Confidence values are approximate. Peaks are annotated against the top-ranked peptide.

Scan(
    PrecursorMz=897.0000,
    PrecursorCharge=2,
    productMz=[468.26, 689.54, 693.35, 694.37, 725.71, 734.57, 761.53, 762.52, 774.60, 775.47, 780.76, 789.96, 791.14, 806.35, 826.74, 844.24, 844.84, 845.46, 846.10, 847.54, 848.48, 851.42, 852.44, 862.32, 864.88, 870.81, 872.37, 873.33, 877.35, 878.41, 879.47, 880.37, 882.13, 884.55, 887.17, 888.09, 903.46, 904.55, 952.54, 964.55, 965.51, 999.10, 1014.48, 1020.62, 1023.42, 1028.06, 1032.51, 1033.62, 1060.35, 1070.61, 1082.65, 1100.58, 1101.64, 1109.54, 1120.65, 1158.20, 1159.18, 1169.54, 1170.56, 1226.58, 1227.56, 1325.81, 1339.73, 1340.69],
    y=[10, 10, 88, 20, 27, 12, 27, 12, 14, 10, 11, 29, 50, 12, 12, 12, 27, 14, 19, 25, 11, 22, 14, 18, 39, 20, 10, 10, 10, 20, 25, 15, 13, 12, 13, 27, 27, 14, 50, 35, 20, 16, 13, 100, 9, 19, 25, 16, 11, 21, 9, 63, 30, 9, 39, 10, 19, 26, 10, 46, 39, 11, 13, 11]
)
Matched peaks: 468.26 = y4 | 693.35 = y6 | 694.37 = y6 iso1 | 734.57 = y13^2 | 761.53 = b7 | 762.52 = b7 iso1 | 791.14 = y14^2 | 806.35 = y7 | 847.54 = y15^2 | 888.09 = precursor-H2O^2 | 903.46 = y8 | 904.55 = y8 iso1 | 1014.48 = y9-H2O | 1032.51 = y9 | 1033.62 = y9 iso1 | 1082.65 = b10-H2O | 1100.58 = b10 | 1101.64 = b10 iso1 | 1169.54 = y10 | 1170.56 = y10 iso1 | 1226.58 = y11 | 1227.56 = y11 iso1 | 1325.81 = b12 | 1339.73 = y12 | 1340.69 = y12 iso1
Top candidate: VLIQLGHEPLPQYSAK
P(correct): 99%
Modified residues: none
Calculated monoisotopic mass: 1791.9883 Da
Mass error: -1.6 ppm
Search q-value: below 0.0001
Measured neutral mass: 1791.985 Da
Order not fixed by the main ion series: P11-Q12, Y13-K16

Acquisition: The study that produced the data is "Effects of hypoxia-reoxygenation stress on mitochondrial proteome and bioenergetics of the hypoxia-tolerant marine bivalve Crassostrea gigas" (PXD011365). The material is from Magallana gigas. Sample details: material: gill mitochondria; extract: phosphoprotein-enriched mitochondrial proteins. Protein digestion was performed with trypsin. Fragment masses are of low resolution, good to about 0.5 m/z.